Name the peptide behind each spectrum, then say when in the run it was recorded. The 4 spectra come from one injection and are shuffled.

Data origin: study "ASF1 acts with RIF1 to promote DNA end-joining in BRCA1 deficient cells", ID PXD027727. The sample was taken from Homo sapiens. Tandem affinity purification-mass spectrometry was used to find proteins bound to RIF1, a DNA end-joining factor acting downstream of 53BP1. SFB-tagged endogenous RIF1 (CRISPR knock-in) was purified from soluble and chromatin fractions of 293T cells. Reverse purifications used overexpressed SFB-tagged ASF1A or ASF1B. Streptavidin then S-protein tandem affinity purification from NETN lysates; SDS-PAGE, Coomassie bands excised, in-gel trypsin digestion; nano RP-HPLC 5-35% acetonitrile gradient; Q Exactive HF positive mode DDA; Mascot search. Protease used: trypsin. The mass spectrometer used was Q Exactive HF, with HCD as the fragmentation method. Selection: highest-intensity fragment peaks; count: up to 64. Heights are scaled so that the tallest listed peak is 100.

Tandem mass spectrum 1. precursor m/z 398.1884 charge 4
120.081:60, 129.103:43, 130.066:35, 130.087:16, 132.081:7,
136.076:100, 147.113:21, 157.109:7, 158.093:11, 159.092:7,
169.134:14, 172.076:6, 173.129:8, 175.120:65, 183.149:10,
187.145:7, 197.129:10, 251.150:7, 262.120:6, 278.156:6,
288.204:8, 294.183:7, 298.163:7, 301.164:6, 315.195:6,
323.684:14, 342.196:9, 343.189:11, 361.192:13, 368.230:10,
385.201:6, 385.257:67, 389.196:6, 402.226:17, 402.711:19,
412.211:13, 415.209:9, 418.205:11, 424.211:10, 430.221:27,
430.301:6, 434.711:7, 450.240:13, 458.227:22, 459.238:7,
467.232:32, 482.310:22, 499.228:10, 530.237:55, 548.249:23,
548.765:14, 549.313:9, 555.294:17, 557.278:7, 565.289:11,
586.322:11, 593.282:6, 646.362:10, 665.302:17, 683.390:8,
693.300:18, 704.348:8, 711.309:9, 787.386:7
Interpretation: RWSYEM[Oxidation]FRNER
Probability correct: 99%
Fragment ions:
ion	m/z
y1	175.12
y3	418.21
y5^2+	361.19
y6^2+	434.71
y7^2+	499.23
b2	343.19
b3	430.22
b4	593.28
y1-H2O	157.11
y1-NH3	158.09
y4-NH3	557.28
y5-NH3	704.35
y6-CH4SO^2+	402.71
y7-CH4SO^2+	467.23
b3-H2O	412.21
a2	315.20
a3	402.23
a4	565.29
F immonium	120.08
Y immonium	136.08
W immonium	159.09
Another precursor seems to contribute: EFRDYPPLR (3+, m/z 398.21): y2 288.20, y3 385.26, y4 482.31, b4 548.25, b5 711.31
RT: 41.4 min

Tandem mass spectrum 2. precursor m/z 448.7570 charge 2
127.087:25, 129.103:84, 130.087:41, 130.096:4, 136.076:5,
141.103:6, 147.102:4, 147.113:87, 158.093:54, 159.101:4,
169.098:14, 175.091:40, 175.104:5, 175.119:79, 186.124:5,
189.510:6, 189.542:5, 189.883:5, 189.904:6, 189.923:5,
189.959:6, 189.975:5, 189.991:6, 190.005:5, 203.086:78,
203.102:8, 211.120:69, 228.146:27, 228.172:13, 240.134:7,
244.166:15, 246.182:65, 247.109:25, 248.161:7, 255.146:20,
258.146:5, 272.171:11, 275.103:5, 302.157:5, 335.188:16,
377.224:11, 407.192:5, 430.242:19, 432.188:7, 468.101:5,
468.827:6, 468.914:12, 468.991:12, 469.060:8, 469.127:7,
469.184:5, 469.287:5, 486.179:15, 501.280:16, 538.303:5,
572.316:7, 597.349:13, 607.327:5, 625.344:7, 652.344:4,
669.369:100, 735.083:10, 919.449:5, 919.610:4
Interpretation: ARPAAASPR
Probability correct: 99%
Fragment ions:
ion	m/z
y1	175.12
y2	272.17
y4	430.24
y5	501.28
y6	572.32
y7	669.37
y7^2+	335.19
b2	228.15
b7	625.34
y1-NH3	158.09
y2-NH3	255.15
y7-NH3	652.34
b2-NH3	211.12
b7-H2O	607.33
a7	597.35
int(PAA)	240.13
RT: 12.0 min

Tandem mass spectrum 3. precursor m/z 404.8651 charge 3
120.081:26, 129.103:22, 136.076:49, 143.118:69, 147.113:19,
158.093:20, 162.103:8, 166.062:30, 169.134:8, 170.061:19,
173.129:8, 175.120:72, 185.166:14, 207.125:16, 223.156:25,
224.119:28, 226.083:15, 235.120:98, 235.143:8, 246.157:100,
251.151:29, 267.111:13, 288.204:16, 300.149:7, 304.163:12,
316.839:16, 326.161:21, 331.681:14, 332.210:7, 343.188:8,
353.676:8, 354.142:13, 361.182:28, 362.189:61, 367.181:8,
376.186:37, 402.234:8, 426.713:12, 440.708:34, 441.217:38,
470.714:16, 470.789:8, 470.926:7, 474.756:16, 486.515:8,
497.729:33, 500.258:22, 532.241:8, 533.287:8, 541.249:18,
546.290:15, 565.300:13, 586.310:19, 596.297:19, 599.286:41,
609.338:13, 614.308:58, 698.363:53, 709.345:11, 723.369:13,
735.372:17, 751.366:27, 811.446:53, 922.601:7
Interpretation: WRSPSHENSI
Probability correct: 99%
Fragment ions:
ion	m/z
y5	599.29
b2	343.19
b5	614.31
b6	751.37
b6^2+	376.19
b7^2+	440.71
b8^2+	497.73
b9^2+	541.25
b2-NH3	326.16
b5-H2O	596.30
b6-H2O^2+	367.18
b9-H2O^2+	532.24
a5	586.31
a6	723.37
int(SHE)	354.14
RT: 28.3 min

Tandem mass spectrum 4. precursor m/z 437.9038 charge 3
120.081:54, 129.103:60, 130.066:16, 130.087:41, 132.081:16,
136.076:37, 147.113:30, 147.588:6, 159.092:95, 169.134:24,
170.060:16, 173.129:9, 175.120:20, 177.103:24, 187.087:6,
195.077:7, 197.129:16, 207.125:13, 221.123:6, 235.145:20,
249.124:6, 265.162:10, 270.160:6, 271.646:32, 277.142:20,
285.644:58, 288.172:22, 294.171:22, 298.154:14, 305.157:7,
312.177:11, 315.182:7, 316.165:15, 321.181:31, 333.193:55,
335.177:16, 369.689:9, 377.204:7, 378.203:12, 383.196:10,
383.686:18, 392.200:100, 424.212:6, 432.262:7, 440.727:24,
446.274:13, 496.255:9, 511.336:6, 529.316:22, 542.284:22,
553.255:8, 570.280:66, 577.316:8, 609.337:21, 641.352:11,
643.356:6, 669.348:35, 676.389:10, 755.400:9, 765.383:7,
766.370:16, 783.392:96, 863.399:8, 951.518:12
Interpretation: HRFEVNPVWK
Probability correct: 99%
Fragment ions:
ion	m/z
y1	147.11
y2	333.19
y3	432.26
y4	529.32
y4^2+	265.16
y5	643.36
b2	294.17
b2^2+	147.59
b3^2+	221.12
b4	570.28
b4^2+	285.64
b5	669.35
b5^2+	335.18
b6	783.39
b6^2+	392.20
b7^2+	440.73
y1-H2O	129.10
y1-NH3	130.09
y2-H2O	315.18
y2-NH3	316.17
b2-NH3	277.14
b3-NH3	424.21
b4-NH3	553.26
b6-H2O	765.38
b6-NH3	766.37
b6-H2O^2+	383.20
b6-NH3^2+	383.69
a4	542.28
a5	641.35
a6	755.40
int(PV-CO)	169.13
int(PV)	197.13
F immonium	120.08
W immonium	159.09
RT: 43.1 min